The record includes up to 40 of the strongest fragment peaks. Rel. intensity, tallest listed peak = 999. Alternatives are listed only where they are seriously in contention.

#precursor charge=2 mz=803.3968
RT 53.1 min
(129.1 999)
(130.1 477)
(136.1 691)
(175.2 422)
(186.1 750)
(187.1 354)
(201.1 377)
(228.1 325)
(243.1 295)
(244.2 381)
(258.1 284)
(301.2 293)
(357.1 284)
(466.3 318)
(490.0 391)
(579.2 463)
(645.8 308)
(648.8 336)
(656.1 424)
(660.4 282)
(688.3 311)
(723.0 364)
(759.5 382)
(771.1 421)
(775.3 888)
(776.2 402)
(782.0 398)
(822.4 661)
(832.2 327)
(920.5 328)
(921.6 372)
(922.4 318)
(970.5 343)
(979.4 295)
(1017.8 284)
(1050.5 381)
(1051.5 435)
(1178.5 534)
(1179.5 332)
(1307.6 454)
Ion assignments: 175.2 (y1+ +R), 466.3 (y3+ +QY), 822.4 (y6+ +NEL), 921.6 (y7+ +V), 1050.5 (y8+ +E), 1178.5 (y9+ +Q), 1307.6 (y10+ +E), 186.1 (b2+ +AN), 136.1 (immonium Y), 1179.5 (y9+ iso1)
Peptide matches:
#1 ANLEQEVNELQYR | confident, 99%
PTMs: none; Precursor error: -0.3 ppm; Bond coverage: 8 of 12; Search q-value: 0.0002; Measured neutral mass: 1604.779 Da

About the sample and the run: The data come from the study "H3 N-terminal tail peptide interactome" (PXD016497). Source organism: Xenopus laevis. The sample was digested using trypsin. Peptides were fragmented with HCD and the spectra were recorded on Orbitrap Fusion. The fragment scans are low resolution (about ±0.5 m/z).